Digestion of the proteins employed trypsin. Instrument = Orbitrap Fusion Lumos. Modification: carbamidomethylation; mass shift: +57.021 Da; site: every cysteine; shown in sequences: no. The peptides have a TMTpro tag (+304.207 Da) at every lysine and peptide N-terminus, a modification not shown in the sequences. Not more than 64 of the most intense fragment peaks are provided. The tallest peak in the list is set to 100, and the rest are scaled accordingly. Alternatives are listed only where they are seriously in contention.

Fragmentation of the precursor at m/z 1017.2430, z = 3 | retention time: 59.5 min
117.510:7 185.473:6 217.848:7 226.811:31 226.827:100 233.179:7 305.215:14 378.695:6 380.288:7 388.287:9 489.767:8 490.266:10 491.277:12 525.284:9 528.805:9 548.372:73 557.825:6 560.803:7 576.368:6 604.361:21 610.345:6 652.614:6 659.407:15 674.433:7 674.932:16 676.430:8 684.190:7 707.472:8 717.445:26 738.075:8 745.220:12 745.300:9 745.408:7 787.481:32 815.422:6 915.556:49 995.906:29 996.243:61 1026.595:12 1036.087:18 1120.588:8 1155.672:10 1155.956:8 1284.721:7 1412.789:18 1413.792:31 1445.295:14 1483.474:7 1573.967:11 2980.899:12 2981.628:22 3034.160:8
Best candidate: GEILGGM(ox)AAVEQPEKPAAQPK, 0.90
Monoisotopic mass: 3048.7099 Da
Precursor error: -0.9 ppm
Matched intensity: 43%
Bonds covered: 9 of 20
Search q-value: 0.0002
Precursor neutral mass: 3048.707 Da
Order taken from the database: G1-E2, G5-A9, V10-Q12, P13-E14, P16-A18, P20-K21
Interpreted peaks: 305.215 -> whole tag; 491.277 -> b2+; 548.372 -> y2+; 576.368 -> a3+; 604.361 -> b3+; 659.407 -> y3-NH3+; 674.433 -> y7++; 676.430 -> y3+; 717.445 -> b4+; 787.481 -> y9++; 915.556 -> y6+; 995.906 -> p-CH4SO+++; 996.243 -> p-CH4SO+++ isotope; 1120.588 -> b9+; 1155.672 -> b10-CH4SO+